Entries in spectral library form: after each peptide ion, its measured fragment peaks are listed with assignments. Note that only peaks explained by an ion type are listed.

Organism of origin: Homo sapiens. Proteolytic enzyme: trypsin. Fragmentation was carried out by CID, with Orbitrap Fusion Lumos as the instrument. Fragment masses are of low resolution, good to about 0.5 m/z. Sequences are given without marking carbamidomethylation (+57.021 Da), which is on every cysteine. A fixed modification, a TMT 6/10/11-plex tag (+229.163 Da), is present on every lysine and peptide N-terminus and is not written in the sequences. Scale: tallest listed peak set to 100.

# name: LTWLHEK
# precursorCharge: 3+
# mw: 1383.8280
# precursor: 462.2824
| Peak m/z | norm. int. | assignment |
| ---: | ---: | ---: |
| 321.90 | 62.9 | y3++ |
| 376.41 | 33.1 | y1 |
| 377.41 | 3.4 | y1 isotope |
| 378.45 | 5.3 | y4++ |
| 440.85 | 35.1 | b5++ |
| 444.39 | 6.3 | b2 |
| 456.49 | 18.2 | prec-H2O+++ |
| 505.44 | 100.0 | y2 or b6++ |
| 602.44 | 2.3 | a3 |
| 630.47 | 26.7 | b3 |
| 631.48 | 4.0 | b3 isotope |
| 642.44 | 25.4 | y3 |
| 643.44 | 3.9 | y3 isotope |
| 743.51 | 60.4 | b4 |
| 744.45 | 12.6 | b4 isotope |
Conf.: secure, 99%

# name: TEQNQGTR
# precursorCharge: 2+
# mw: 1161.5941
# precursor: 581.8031
| Peak m/z | norm. int. | assignment |
| ---: | ---: | ---: |
| 175.17 | 4.9 | y1 |
| 259.28 | 3.6 | y2-NH3 |
| 303.31 | 2.9 | a1 |
| 316.22 | 4.9 | y3-NH3 |
| 331.31 | 8.9 | b1 |
| 333.31 | 3.9 | y3 |
| 432.36 | 4.6 | a2 |
| 460.37 | 32.0 | b2 |
| 558.40 | 4.8 | y5-NH3 |
| 570.35 | 3.2 | b3-H2O |
| 573.18 | 100.0 | prec-H2O++ |
| 575.40 | 6.4 | y5 |
| 588.42 | 10.6 | b3 |
| 674.49 | 2.5 | a4 |
| 686.42 | 4.6 | y6-NH3 |
| 702.43 | 19.0 | b4 |
| 703.43 | 32.5 | y6 |
| 830.51 | 23.2 | b5 |
| 832.45 | 17.8 | y7 |
| 870.48 | 2.7 | b6-NH3 |
| 887.49 | 12.7 | b6 |
| 960.55 | 4.5 | a7 |
| 970.56 | 6.7 | b7-H2O |
| 988.52 | 24.8 | b7 |
| 989.53 | 3.1 | b7 isotope |
Conf.: secure, 99%

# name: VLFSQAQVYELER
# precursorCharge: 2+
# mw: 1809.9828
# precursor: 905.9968
| Peak m/z | norm. int. | assignment |
| ---: | ---: | ---: |
| 301.35 | 12.9 | a1 |
| 329.33 | 30.7 | b1 |
| 417.33 | 10.1 | y3 |
| 442.37 | 33.5 | b2 |
| 546.40 | 6.1 | y4 |
| 561.52 | 7.9 | a3 |
| 589.41 | 26.8 | b3 |
| 676.40 | 8.9 | b4 |
| 692.24 | 5.8 | y5-NH3 |
| 709.52 | 14.8 | y5 |
| 804.54 | 59.9 | b5 |
| 808.31 | 9.7 | y6 |
| 875.58 | 22.1 | b6 |
| 897.25 | 52.3 | prec-H2O++ |
| 897.96 | 10.8 | prec-NH3++ |
| 919.55 | 13.8 | y7-NH3 |
| 936.46 | 15.1 | y7 |
| 1003.59 | 26.7 | b7 |
| 1007.56 | 68.1 | y8 |
| 1102.67 | 30.2 | b8 |
| 1135.53 | 15.9 | y9 |
| 1222.61 | 59.3 | y10 |
| 1223.69 | 8.4 | y10 isotope |
| 1265.67 | 15.0 | b9 |
| 1366.78 | 4.9 | a10 |
| 1369.69 | 57.8 | y11 |
| 1370.75 | 7.1 | y11 isotope |
| 1394.76 | 24.0 | b10 |
| 1482.73 | 100.0 | y12 |
| 1483.67 | 16.5 | y12 isotope |
| 1507.76 | 8.4 | b11 |
| 1636.81 | 19.6 | b12 |
| 1637.89 | 6.3 | b12 isotope |
Conf.: secure, 99%

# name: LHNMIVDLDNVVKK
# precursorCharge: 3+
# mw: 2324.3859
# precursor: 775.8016
| Peak m/z | norm. int. | assignment |
| ---: | ---: | ---: |
| 343.31 | 11.0 | b1 |
| 376.31 | 19.5 | y1 |
| 523.30 | 100.0 | y5++ |
| 526.89 | 11.6 | b7++ |
| 637.44 | 70.1 | y7++ |
| 640.90 | 26.8 | b9++ |
| 694.91 | 17.6 | y8++ |
| 698.04 | 21.6 | b10++ |
| 707.48 | 12.4 | b4-H2O |
| 733.45 | 22.2 | y2 |
| 744.66 | 8.2 | y9++ |
| 747.63 | 10.9 | b11++ |
| 770.00 | 15.6 | prec-H2O+++ |
| 832.73 | 20.3 | y3 |
| 838.46 | 10.1 | b5 |
| 866.99 | 11.5 | y11++ |
| 923.80 | 19.0 | y12++ |
| 937.70 | 13.5 | b6 |
| 975.45 | 22.2 | b13++ |
| 992.04 | 21.1 | y13++ |
| 1045.62 | 9.0 | y5 |
| 1052.59 | 29.6 | b7 |
| 1053.48 | 9.5 | b7 isotope |
| 1280.64 | 28.5 | b9 |
| 1281.64 | 23.3 | b9 isotope |
| 1394.58 | 9.0 | b10 |
Conf.: secure, 99%